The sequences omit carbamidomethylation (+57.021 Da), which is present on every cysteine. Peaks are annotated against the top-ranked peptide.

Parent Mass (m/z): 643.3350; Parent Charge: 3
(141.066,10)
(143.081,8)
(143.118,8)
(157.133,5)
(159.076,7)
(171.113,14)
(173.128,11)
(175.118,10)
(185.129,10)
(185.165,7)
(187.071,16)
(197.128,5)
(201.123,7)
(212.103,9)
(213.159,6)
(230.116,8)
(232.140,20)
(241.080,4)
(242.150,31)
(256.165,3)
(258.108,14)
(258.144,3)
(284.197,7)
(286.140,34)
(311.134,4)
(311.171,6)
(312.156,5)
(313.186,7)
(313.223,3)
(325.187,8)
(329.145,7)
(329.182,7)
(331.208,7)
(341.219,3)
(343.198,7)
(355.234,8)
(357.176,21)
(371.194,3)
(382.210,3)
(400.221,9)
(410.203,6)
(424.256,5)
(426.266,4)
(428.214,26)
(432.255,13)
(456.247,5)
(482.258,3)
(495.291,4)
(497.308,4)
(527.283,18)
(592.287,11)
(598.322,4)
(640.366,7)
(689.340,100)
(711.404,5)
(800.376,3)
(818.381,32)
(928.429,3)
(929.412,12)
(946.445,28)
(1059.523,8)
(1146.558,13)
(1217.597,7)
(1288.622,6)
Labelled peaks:
| m/z | ion |
|---|---|
| 175.12 | y1 +R |
| 232.14 | y2 +G |
| 331.21 | y3 +V |
| 432.26 | y4 +T |
| 592.29 | y5 +C |
| 689.34 | y6 +P |
| 818.38 | y7 +E |
| 946.45 | y8 +Q |
| 1059.52 | y9 +L |
| 1146.56 | y10 +S |
| 1217.60 | y11 +A |
| 1288.62 | y12 +A |
| 187.07 | b2 +AD |
| 286.14 | b3 +V |
| 357.18 | b4 +A |
| 428.21 | b5 +A |
| 527.28 | b6 +V |
| 640.37 | b7 +I |
| 711.40 | b8 +A |
| 800.38 | y7-18 |
| 928.43 | y8-18 |
| 929.41 | y8-17 |
| 410.20 | b5-18 |
| 159.08 | a2 |
| 258.14 | a3 |
| 329.18 | a4 |
| 400.22 | a5 |
| 143.08 | internal AA |
| 143.12 | internal VA-28 |
| 157.13 | internal IA-28 |
| 171.11 | internal VA |
| 173.13 | internal SL-28 |
| 185.13 | internal IA |
| 185.17 | internal VI-28 |
| 201.12 | internal SL |
| 213.16 | internal VI |
| 242.15 | internal LQ |
| 256.17 | internal IAA |
| 258.11 | internal QE |
| 284.20 | internal AVI |
| 341.22 | internal VAAV |
| 343.20 | internal IAAS |
| 355.23 | internal AAVI |
| 371.19 | internal LQE |
Top hit: ADVAAVIAASLQEPCTVGR (99%)
PTMs: only the fixed ones
Chemical formula: C81H138N24O28S
Calculated monoisotopic mass: 1926.9833 Da
Precursor error: -0.1 ppm
Bond coverage: 17 of 18

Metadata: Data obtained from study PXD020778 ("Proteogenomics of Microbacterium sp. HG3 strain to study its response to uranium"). Source species: Microbacterium sp. Conditions of this sample: strain: HG3. Enzyme used for proteolysis: trypsin. Instrument | Q Exactive HF.